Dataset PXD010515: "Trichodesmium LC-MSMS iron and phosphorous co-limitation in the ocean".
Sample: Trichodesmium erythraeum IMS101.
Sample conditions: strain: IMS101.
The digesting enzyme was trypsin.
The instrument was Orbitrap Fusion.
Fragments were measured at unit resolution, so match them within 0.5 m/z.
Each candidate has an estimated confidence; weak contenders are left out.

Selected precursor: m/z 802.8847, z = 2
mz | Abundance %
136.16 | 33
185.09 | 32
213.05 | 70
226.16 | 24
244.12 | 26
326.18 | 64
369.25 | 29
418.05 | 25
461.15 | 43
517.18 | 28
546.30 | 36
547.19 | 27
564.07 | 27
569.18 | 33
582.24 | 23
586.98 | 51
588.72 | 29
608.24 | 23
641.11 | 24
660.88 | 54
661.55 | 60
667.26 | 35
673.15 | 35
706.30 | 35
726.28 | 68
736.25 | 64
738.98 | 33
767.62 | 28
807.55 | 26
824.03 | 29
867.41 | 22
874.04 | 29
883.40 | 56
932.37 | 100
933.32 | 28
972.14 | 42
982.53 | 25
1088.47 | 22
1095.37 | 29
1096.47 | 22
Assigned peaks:
564.07 y4
706.30 y6 +AA
418.05 y7++ +E
932.37 y8 +P
1095.37 y9 +Y
767.62 y13++
185.09 b2 +AI
369.25 a4
136.16 imm Y
933.32 y8 isotope
1096.47 y9 isotope
Putative peptide: AIPDIYPEAAC(+57.02)EQK (99%)
Modified residues: carbamidomethylation on C11 | Formula: C70H109N17O24S | Calculated monoisotopic mass: 1603.7552 Da | Error: -0.2 ppm | Matched intensity: 26% | Bonds covered: 7 of 13